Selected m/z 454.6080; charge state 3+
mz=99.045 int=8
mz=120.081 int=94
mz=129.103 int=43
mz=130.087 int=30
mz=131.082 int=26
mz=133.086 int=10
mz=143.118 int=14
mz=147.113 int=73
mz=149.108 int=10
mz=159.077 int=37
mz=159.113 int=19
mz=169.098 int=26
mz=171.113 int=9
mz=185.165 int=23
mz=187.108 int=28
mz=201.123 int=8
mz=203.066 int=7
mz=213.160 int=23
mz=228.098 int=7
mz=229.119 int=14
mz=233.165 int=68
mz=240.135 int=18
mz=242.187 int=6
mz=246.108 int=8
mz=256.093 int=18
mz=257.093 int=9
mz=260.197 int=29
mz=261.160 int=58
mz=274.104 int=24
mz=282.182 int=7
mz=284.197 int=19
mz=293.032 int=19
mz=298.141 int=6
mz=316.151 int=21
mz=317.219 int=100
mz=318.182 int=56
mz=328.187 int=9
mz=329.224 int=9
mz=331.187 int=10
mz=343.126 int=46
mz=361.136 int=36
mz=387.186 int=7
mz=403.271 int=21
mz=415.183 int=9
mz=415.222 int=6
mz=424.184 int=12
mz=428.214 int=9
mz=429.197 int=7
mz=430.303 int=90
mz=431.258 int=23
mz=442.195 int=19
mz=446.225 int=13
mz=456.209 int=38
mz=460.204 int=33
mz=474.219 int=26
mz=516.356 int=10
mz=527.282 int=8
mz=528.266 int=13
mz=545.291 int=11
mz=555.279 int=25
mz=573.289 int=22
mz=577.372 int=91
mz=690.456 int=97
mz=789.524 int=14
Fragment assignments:
  147.113 y1 +K
  260.197 y2 +L
  317.219 y3 +G
  159.113 y3^2
  430.303 y4 +L
  577.372 y5 +F
  690.456 y6 +L
  789.524 y7 +V
  187.108 b2 +VS
  460.204 b5 +ASD
  573.289 b6 +L
  129.103 y1-H2O
  130.087 y1-NH3
  242.187 y2-H2O
  169.098 b2-H2O
  240.135 b3-H2O
  442.195 b5-H2O
  555.279 b6-H2O
  545.291 a6
  131.082 int. SA-CO
  143.118 int. LG-CO
  159.077 int. SA
  171.113 int. LG
  185.165 int. LV-CO
  201.123 int. DL-CO
  203.066 int. SD
  213.160 int. LV
  228.098 int. SAS-H2O
  229.119 int. DL
  233.165 int. LF-CO
  246.108 int. SAS
  256.093 int. ASD-H2O
  261.160 int. LF
  274.104 int. ASD
  284.197 int. LGL
  298.141 int. SDL-H2O
  316.151 int. SDL
  318.182 int. FLG
  328.187 int. DLV
  361.136 int. SASD
  387.186 int. ASDL
  415.222 int. SDLV
  120.081 F immonium
Proposed peptides:
#1 VSASDLVLFLGLK (near certain)
Modified residues: none | Elemental formula: C64H108N14O18 | Error: +4.1 ppm | Backbone bonds with an ion: 9 of 12 | From protein: Uncharacterized protein (NITMOv2_0954, A0A0K2G8V4) | Position in protein: 176-188 | Observed mass: 1360.802 Da | Order not fixed by the main ion series: V1-S2, A3-D5

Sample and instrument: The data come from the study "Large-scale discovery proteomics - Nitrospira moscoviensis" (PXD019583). The sample is from Nitrospira moscoviensis. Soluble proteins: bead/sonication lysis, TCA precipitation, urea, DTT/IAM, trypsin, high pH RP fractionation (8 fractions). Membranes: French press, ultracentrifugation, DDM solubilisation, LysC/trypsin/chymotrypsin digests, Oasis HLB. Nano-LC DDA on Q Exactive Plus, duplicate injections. The proteins had been digested by trypsin.